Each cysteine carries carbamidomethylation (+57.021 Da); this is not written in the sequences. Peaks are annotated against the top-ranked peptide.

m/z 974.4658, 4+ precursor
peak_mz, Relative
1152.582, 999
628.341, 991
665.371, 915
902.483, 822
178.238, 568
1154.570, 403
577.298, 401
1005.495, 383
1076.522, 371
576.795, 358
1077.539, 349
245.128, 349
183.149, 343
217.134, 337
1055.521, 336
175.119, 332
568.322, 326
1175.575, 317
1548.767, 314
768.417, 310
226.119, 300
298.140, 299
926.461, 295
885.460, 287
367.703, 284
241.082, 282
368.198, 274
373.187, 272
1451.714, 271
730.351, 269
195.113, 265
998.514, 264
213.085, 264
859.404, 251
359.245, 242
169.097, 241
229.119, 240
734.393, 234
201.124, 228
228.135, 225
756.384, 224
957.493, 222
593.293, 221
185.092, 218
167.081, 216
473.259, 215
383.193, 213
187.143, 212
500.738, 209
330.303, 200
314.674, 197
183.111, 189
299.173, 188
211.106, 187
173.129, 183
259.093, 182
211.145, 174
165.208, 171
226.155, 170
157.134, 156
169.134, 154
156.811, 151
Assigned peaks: y1 (175.119), a2 (187.143), int. QVA (299.173), y6++ (314.674), y3 (359.245), y11++ (576.795), y11++ M+1 (577.298), y6 (628.341), y9 (998.514), y10 (1055.521), y11 (1152.582), y14 (1451.714)
Assignment: TLY(+79.97)EEAEEASDISQQVANLAISPTTPGPSWPGDALR isolated at M+1 (long shot, 15%) / T(+79.97)LYEEAEEASDISQQVANLAISPTTPGPSWPGDALR isolated at M+1 (long shot, 15%) / TLYEEAEEAS(+79.97)DISQQVANLAISPTTPGPSWPGDALR isolated at M+1 (long shot, 10%) / TLYEEAEEASDISQQVANLAIS(+79.97)PTTPGPSWPGDALR isolated at M+1 (long shot, 10%) / none of these (toss-up, 50%)
Positional isomers that this scan does not fully resolve.

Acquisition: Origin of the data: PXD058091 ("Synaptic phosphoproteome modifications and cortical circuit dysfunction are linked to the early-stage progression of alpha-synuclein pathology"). The sample was prepared from Mus musculus. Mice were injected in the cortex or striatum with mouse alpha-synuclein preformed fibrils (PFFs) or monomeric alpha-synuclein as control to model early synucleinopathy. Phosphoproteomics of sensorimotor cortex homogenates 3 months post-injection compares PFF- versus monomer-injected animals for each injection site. Sample conditions: strain: C57; material: sensorimotor cortex homogenate; treatment: alpha-synuclein preformed fibrils; time: 3 months post-injection; extract: phosphopeptide enrichment (PolyMAC). Peptides were generated by digestion with trypsin. The mass spectrometer used was Orbitrap Fusion Lumos, with HCD as the fragmentation method.